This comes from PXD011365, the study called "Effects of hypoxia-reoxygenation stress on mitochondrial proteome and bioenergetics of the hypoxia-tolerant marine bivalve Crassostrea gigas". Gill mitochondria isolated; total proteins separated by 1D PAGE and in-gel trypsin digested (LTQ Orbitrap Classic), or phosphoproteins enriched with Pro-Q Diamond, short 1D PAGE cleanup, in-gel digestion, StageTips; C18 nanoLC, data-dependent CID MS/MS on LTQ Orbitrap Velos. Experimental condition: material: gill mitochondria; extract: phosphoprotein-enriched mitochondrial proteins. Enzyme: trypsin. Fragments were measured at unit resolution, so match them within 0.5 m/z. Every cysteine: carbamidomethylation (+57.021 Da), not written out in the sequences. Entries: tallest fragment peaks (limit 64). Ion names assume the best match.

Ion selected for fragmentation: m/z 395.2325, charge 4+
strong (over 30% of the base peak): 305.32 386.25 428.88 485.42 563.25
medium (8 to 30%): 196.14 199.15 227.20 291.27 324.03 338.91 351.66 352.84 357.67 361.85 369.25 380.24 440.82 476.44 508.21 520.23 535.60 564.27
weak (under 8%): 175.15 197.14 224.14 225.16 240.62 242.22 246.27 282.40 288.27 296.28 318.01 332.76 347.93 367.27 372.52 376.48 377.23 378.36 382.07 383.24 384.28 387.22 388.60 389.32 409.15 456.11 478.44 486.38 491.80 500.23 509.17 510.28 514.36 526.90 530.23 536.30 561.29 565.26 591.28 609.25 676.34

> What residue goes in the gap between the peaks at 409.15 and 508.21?
A residue mass of 99.07, that of valine (V), matches the observed gap of 99.06.

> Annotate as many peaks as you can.
y1 (175.15), y2 (288.27), y3 (389.32), y7++ (428.88), y8++ (485.42), y8+++ (324.03), y9+++ (357.67), b4 (409.15), b5 (508.21), b6 (609.25), b6++ (305.32), b7++ (361.85), y8-H2O++ (476.44), b7-H2O++ (352.84), b5 M+1 (509.17)

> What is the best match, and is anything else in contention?
- GHVDVTLTRPLTIR, probability 99%

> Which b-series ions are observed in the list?
b4, b5, b6 and b7.

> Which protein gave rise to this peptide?
Arrestin C-terminal-like domain-containing protein (A0A8W8KX91), residues 30 to 43.

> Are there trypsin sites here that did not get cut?
No.